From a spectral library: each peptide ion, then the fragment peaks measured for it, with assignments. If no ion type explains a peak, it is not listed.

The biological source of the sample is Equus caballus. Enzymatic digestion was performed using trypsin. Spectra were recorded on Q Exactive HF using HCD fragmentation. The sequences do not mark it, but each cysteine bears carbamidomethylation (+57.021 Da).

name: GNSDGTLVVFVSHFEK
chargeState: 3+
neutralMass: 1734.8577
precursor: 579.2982
ms2:
- [120.082, 100, "immonium F"]
- [129.103, 27, "y1-H2O+"]
- [130.087, 16, "y1-NH3+"]
- [147.114, 25, "y1+"]
- [155.046, 37, "b2-NH3+"]
- [172.072, 47, "b2+"]
- [185.166, 24, "internal-LV-CO"]
- [187.145, 13, "internal-TL-CO"]
- [213.161, 17, "internal-LV"]
- [215.140, 18, "internal-TL"]
- [242.078, 16, "b3-NH3+"]
- [423.227, 16, "y3+"]
- [560.285, 21, "y4+"]
- [647.317, 51, "y5+"]
- [746.386, 37, "y6+"]
- [893.456, 89, "y7+"]
- [992.524, 81, "y8+"]
- [1091.594, 35, "y9+"]
How sure: confident

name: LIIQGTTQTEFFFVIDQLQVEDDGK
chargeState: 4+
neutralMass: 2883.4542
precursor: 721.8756
ms2:
- [199.182, 60, "a2+"]
- [201.125, 43, "internal-ID-CO"]
- [204.136, 36, "y2+"]
- [219.151, 30, "internal-FV-CO"]
- [227.177, 58, "b2+"]
- [229.119, 32, "internal-ID"]
- [242.151, 29, "internal-IQ"]
- [244.094, 27, "internal-DQ"]
- [247.145, 27, "internal-FV"]
- [267.150, 44, "internal-FF-CO"]
- [295.146, 55, "internal-FF"]
- [319.163, 25, "y3+"]
- [340.262, 13, "b3+"]
- [357.179, 30, "internal-IDQ"]
- [394.215, 17, "internal-FFV"]
- [434.191, 35, "y4+"]
- [442.214, 19, "internal-FFF"]
- [545.220, 16, "y5-H2O+"]
- [563.233, 71, "y5+"]
- [626.387, 12, "b6+"]
- [662.302, 100, "y6+"]
- [772.351, 21, "y7-H2O+"]
- [773.335, 50, "y7-NH3+"]
- [790.360, 73, "y7+"]
- [855.498, 13, "b8+"]
- [903.445, 51, "y8+"]
- [938.540, 13, "b9-H2O+"]
- [1014.479, 17, "y9-NH3+"]
- [1031.504, 18, "y9+"]
- [1067.578, 12, "b10-H2O+"]
- [1085.590, 31, "b10+"]
- [1146.533, 66, "y10+"]
- [1232.661, 17, "b11+"]
- [1259.619, 47, "y11+"]
- [1358.688, 19, "y12+"]
How sure: confident

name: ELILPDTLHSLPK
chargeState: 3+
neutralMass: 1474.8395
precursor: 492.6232
ms2:
- [102.056, 15, "a1+"]
- [110.072, 23, "immonium H"]
- [129.103, 28, "y1-H2O+"]
- [130.087, 15, "y1-NH3+"]
- [147.113, 29, "y1+"]
- [183.114, 44, "internal-SL-H2O"]
- [185.093, 17, "internal-PD-CO"]
- [199.181, 53, "internal-LI-CO"]
- [201.124, 35, "internal-SL"]
- [213.088, 26, "internal-PD"]
- [215.140, 100, "a2+"]
- [225.124, 16, "b2-H2O+"]
- [226.156, 22, "y2-H2O+"]
- [227.177, 15, "internal-LI"]
- [243.135, 35, "b2+"]
- [244.167, 83, "y2+"]
- [314.136, 20, "internal-PDT"]
- [338.208, 12, "b3-H2O+"]
- [444.283, 15, "y4+"]
- [495.276, 20, "y9-H2O++"]
- [504.282, 93, "y9++"]
- [581.346, 22, "y5+"]
- [651.311, 14, "internal-PDTLHS"]
- [795.473, 24, "y7+"]
- [910.504, 33, "y8+"]
- [1007.555, 29, "y9+"]
How sure: confident

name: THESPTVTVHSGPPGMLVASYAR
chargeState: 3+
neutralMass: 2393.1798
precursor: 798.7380
ms2:
- [175.120, 10, "y1+"]
- [211.120, 10, "a2+"]
- [239.115, 100, "b2+"]
- [368.158, 44, "b3+"]
- [455.190, 21, "b4+"]
- [545.272, 11, "b10++"]
- [567.295, 11, "y5+"]
- [581.310, 29, "y11++"]
- [588.788, 7, "b11++"]
- [666.357, 8, "y6+"]
- [712.859, 8, "y14-H2O++"]
- [721.867, 32, "y14++"]
- [752.361, 8, "b7+"]
- [765.055, 13, "y22+++"]
- [779.439, 9, "y7+"]
- [792.734, 10, "precursor-H2O+++"]
- [821.925, 10, "y16++"]
- [835.397, 8, "b8-H2O+"]
- [853.413, 9, "b8+"]
- [934.465, 13, "b9-H2O+"]
- [952.479, 17, "b9+"]
- [962.003, 7, "y19-NH3++"]
- [967.509, 8, "y9+"]
- [970.511, 34, "y19++"]
- [1005.022, 8, "y20-H2O++"]
- [1014.024, 37, "y20++"]
- [1064.562, 28, "y10+"]
- [1069.543, 22, "y21-H2O++"]
- [1078.548, 51, "y21++"]
- [1161.613, 44, "y11+"]
- [1218.634, 55, "y12+"]
- [1305.668, 69, "y13+"]
- [1442.726, 36, "y14+"]
- [1642.842, 7, "y16+"]
How sure: confident

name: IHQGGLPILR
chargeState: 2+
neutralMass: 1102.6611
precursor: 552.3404
ms2:
- [86.097, 17, "immonium L/I"]
- [101.072, 4, "immonium Q"]
- [110.072, 30, "immonium H"]
- [175.119, 10, "y1+"]
- [223.156, 18, "a2+"]
- [251.151, 70, "b2+"]
- [266.126, 12, "internal-HQ"]
- [379.211, 15, "b3+"]
- [481.315, 4, "y4-NH3+"]
- [495.798, 51, "y9++"]
- [498.341, 11, "y4+"]
- [543.830, 3, "precursor-NH3++"]
- [668.452, 5, "y6+"]
- [725.469, 60, "y7+"]
- [836.505, 16, "y8-NH3+"]
- [853.529, 100, "y8+"]
How sure: confident

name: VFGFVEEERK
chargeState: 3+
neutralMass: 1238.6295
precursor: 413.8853
ms2:
- [120.082, 100, "immonium F"]
- [129.103, 8, "y1-H2O+"]
- [130.087, 4, "y1-NH3+"]
- [147.113, 5, "y1+"]
- [177.103, 20, "internal-FG-CO"]
- [205.098, 17, "internal-FG"]
- [219.150, 24, "a2+"]
- [247.145, 4, "b2+"]
- [303.216, 4, "y2+"]
- [304.166, 5, "b3+"]
- [352.166, 5, "internal-FGF"]
- [395.211, 7, "y6++"]
- [432.259, 7, "y3+"]
- [468.742, 4, "y7++"]
- [497.256, 8, "y8++"]
- [561.301, 12, "y4+"]
- [570.788, 4, "y9++"]
- [672.334, 4, "y5-H2O+"]
- [690.344, 29, "y5+"]
- [789.413, 20, "y6+"]
- [993.501, 5, "y8+"]
How sure: confident